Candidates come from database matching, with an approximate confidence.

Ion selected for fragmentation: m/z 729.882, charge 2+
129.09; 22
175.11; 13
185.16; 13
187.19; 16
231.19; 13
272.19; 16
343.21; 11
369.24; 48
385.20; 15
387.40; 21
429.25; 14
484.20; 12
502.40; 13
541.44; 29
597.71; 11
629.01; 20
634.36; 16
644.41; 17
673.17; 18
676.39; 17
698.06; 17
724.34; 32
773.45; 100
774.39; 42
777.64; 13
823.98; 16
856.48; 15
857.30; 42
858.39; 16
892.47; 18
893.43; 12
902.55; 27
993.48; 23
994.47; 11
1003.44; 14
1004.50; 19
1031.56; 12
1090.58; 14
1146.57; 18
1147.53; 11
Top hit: LAQDEEPPPLPPR, probability 99%
Modifications: none | Theoretical neutral mass: 1457.7514 Da | Protein: Spermatogenesis-associated protein 2-like protein (Spata2l, Q8BNN1) | Location: 203-215 | Organism: Mus musculus | Neutral mass: 1457.749 Da | Residues the ladder does not order: L1-A2, P8-L10
Fragment assignments:
129.09; 22 = ?
175.11; 13 = y1
185.16; 13 = b2
187.19; 16 = ?
231.19; 13 = ?
272.19; 16 = y2
343.21; 11 = ?
369.24; 48 = y3
385.20; 15 = ?
387.40; 21 = y7++
429.25; 14 = ?
484.20; 12 = ?
502.40; 13 = ?
541.44; 29 = ?
597.71; 11 = ?
629.01; 20 = y11-H2O++
634.36; 16 = ?
644.41; 17 = ?
673.17; 18 = ?
676.39; 17 = y6
698.06; 17 = ?
724.34; 32 = ?
773.45; 100 = y7
774.39; 42 = y7 iso1
777.64; 13 = ?
823.98; 16 = ?
856.48; 15 = ?
857.30; 42 = ?
858.39; 16 = ?
892.47; 18 = ?
893.43; 12 = ?
902.55; 27 = y8
993.48; 23 = ?
994.47; 11 = ?
1003.44; 14 = ?
1004.50; 19 = ?
1031.56; 12 = y9
1090.58; 14 = b10
1146.57; 18 = y10
1147.53; 11 = y10 iso1

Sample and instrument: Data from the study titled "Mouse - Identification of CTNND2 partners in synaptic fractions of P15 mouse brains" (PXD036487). The material is from Mus musculus. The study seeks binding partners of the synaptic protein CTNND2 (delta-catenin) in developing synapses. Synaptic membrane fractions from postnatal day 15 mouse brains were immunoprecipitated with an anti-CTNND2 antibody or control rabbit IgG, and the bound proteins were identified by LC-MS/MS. The sample: strain: Swiss; material: brain synaptic membrane fraction; time: postnatal day 15. Digestion was done with trypsin. Run on Orbitrap Fusion, fragmented with HCD. Fragment m/z values are accurate only to about 0.5.